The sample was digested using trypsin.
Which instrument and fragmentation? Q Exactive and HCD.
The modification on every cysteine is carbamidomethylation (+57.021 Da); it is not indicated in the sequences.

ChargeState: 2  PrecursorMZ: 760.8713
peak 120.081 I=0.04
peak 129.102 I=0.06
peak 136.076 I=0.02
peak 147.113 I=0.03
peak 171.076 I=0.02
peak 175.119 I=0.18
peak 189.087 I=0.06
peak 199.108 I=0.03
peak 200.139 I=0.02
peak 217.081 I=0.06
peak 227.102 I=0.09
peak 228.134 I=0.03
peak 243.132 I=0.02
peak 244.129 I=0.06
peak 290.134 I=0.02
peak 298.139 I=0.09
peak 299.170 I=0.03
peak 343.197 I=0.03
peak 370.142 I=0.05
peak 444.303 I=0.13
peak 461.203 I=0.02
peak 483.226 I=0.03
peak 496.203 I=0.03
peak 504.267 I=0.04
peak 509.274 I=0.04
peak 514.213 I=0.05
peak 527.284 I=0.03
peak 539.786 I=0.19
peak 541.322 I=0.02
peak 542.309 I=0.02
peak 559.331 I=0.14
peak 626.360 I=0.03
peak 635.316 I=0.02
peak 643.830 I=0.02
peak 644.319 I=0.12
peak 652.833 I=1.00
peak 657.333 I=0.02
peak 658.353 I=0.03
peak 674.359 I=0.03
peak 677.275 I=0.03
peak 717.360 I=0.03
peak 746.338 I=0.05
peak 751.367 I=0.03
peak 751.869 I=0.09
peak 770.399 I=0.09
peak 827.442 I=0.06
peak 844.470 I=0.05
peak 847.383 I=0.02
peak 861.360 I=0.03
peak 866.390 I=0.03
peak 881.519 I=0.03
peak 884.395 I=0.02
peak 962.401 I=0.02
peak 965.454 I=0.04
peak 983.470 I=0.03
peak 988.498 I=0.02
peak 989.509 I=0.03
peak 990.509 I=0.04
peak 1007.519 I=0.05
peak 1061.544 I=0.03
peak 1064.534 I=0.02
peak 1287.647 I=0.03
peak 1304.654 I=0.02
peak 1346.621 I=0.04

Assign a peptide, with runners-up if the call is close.
SEPEAYGIDDLRR, very high

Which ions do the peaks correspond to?
136.076 Imm-Y, 175.119 y1, 189.087 a2, 199.108 internal EP-CO, 217.081 b2, 227.102 internal EP, 298.139 internal PEA, 444.303 y3, 461.203 internal PEAY, 496.203 b5-H2O, 504.267 y8^2, 514.213 b5, 539.786 y9^2, 541.322 y4-H2O, 542.309 y4-NH3, 559.331 y4, 643.830 y11-H2O^2, 644.319 y11-NH3^2, 652.833 y11^2, 657.333 y5-NH3, 674.359 y5, 677.275 b6, 717.360 y12^2, 751.869 precursor-H2O^2, 827.442 y7-NH3, 844.470 y7, 847.383 b8, 962.401 b9, 989.509 y8-H2O, 990.509 y8-NH3, 1007.519 y8, 1061.544 y9-NH3, 1304.654 y11, 1346.621 b12

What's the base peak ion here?
mz=652.833; ion=y11^2; description=the last 11 residues (PEAYGIDDLRR), charge 2+

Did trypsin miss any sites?
Missed cleavage count: 1; located after R12.

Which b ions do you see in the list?
b2, b5, b6, b8, b9 and b12.

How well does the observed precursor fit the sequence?
With a calculated m/z of 760.8706, the error comes to +0.9 ppm.